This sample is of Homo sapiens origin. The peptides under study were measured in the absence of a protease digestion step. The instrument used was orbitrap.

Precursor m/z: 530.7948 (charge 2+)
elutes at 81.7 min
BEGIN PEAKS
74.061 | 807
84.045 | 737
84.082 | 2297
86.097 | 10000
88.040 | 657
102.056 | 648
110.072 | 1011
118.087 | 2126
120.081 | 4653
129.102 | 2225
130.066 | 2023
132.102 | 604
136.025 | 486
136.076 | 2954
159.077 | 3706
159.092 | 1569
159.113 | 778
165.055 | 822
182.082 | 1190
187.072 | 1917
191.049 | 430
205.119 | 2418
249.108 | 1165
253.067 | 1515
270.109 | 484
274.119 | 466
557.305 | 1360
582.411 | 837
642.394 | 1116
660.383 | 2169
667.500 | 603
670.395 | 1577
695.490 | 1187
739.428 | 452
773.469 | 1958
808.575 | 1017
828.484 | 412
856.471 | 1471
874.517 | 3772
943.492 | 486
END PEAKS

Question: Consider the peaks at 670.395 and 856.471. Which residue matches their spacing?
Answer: Spacing 186.076 -> tryptophan (W), residue mass 186.079.

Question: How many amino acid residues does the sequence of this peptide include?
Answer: 9 amino acid residues.

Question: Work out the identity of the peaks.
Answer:
- 74.061: immonium T
- 86.097: immonium L/I
- 88.040: a1
- 118.087: y1
- 159.077: a2
- 159.092: immonium W
- 187.072: b2
- 205.119: y2
- 270.109: b3-H2O
- 274.119: int. WS
- 557.305: b5
- 642.394: a6
- 660.383: y5
- 670.395: b6
- 773.469: y6
- 856.471: b7
- 874.517: y7

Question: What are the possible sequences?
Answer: DATIRIWSV [confident]

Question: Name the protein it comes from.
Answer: Pre-mRNA-processing factor 19 (PRPF19, Q9UMS4), residues 285 to 293.

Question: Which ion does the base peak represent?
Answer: The peak at m/z 86.097 is assigned to immonium L/I, which represents the immonium ion of leucine or isoleucine.

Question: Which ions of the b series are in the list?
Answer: b2, b5, b6 and b7.